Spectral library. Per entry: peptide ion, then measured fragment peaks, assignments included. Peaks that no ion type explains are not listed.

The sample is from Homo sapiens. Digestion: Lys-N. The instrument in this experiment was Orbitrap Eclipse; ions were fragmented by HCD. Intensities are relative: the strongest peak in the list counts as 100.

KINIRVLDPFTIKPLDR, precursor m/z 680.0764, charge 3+
952.595 = 100 "b8"
120.081 = 97 "imm F"
500.282 = 77 "y4"
543.819 = 58 "y9++"
842.502 = 45 "y7"
628.372 = 32 "y5"
1086.633 = 27 "y9"
476.800 = 27 "b8++"
175.119 = 21 "y1"
674.735 = 18 "precursor-NH3+++ isotope"
741.460 = 18 "y6"
899.019 = 17 "y15++"
525.334 = 16 "b9++"
640.383 = 13 "b11-H2O++"
674.397 = 13 "precursor-NH3+++"
935.568 = 12 "b8-NH3"
346.177 = 11 "internal PFT"
Estimated confidence: near certain, 99%

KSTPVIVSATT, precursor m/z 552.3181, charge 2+
626.387 = 100 "b6"
221.113 = 87 "y2"
883.524 = 83 "b9"
120.065 = 78 "y1"
725.449 = 58 "b7"
513.302 = 53 "b5"
203.102 = 50 "y2-H2O"
361.171 = 47 "y4-H2O"
397.741 = 46 "b8-H2O++"
794.473 = 44 "b8-H2O"
460.244 = 34 "y5-H2O"
865.513 = 30 "b9-H2O"
608.370 = 24 "b6-H2O"
317.183 = 23 "b3"
485.309 = 22 "a5"
812.481 = 21 "b8"
Estimated confidence: near certain, 99%